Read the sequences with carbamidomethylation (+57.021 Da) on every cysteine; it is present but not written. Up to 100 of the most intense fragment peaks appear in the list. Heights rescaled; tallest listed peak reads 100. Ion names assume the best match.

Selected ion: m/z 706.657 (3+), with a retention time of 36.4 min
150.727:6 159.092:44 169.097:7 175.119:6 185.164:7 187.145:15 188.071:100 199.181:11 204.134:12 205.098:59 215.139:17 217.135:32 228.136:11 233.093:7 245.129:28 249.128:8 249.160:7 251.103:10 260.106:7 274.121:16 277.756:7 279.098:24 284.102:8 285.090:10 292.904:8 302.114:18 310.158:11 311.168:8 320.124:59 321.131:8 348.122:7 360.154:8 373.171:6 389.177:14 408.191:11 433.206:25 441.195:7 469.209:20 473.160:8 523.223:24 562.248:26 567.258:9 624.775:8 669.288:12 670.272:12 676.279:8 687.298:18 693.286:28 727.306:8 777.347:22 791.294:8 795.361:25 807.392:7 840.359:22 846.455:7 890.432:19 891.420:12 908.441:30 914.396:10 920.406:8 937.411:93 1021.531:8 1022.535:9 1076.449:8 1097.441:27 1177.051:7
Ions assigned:
433.206 y4
562.248 y5 +E
693.286 y6 +M
840.359 y7 +F
937.411 y8 +P
469.209 y8++
1097.441 y9 +C
373.171 b3 +DKE
274.121 b5++ +SS
795.361 b7 +FT
908.441 b8 +I
1021.531 b9 +L
777.347 b7-H2O
389.177 b7-H2O++
890.432 b8-H2O
891.420 b8-NH3
920.406 b16-NH3++
676.279 int PFMEGN
1022.535 b9 M+1
Possible identities:
- DKESSFTILCPFMEGNDK, confident
Modifications: only the fixed ones
Formula: C91H140N22O32S2
Monoisotopic mass: 2116.9445 Da
Matched intensity: 36%
Cleavages seen: 10 of 17
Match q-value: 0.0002
Stretches of unproven order: D1-E3, F6-T7, G15-K18

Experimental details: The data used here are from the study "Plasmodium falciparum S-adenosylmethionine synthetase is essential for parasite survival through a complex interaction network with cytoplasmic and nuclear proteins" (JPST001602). Digestion was done with trypsin. Spectra were acquired by HCD fragmentation.